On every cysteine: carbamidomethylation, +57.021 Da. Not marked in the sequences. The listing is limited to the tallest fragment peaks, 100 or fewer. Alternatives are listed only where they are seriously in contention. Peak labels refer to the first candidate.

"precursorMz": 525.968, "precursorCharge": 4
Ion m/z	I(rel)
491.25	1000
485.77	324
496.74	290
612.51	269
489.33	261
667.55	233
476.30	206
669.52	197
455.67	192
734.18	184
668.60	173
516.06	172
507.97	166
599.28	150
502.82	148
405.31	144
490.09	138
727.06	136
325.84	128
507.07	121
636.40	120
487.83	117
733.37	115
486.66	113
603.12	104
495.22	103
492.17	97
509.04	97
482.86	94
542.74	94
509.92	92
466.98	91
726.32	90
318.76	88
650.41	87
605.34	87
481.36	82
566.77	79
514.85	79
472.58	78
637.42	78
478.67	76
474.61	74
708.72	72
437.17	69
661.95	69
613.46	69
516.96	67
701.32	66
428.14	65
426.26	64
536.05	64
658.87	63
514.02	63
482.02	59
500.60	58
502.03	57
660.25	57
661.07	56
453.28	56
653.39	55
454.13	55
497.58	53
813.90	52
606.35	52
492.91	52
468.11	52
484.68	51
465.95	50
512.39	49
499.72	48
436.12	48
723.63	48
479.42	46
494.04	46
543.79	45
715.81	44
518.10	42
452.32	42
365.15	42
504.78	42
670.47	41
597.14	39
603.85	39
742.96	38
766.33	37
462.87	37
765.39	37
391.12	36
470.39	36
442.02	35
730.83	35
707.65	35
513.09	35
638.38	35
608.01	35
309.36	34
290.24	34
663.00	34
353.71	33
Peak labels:
y2 +DR 290.24
y3 +D 405.31
y4 +A 476.30
y5 +C 636.40
y6 +E 765.39
b4 481.36
b10++ 612.51
b12++ +LE 733.37
Best match: VHTE(me)CCHGDLLECADDR (uncertain) / VHTECCHGD(me)LLECADDR (outside chance) / VHTECCHGDLLE(me)CADDR (outside chance)
The fragments leave the site open.

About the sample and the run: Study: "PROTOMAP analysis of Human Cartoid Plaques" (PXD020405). Sample origin: Homo sapiens. The sample: material: carotid atherosclerotic plaque tissue; clinical group: carotid atherosclerosis; method: SDS-PAGE in-gel tryptic digest, label-free LC-MS/MS; fraction: gel band 8. Digestion protease: trypsin. Precursor fragmentation: CID. Fragment tolerance: 0.5 m/z.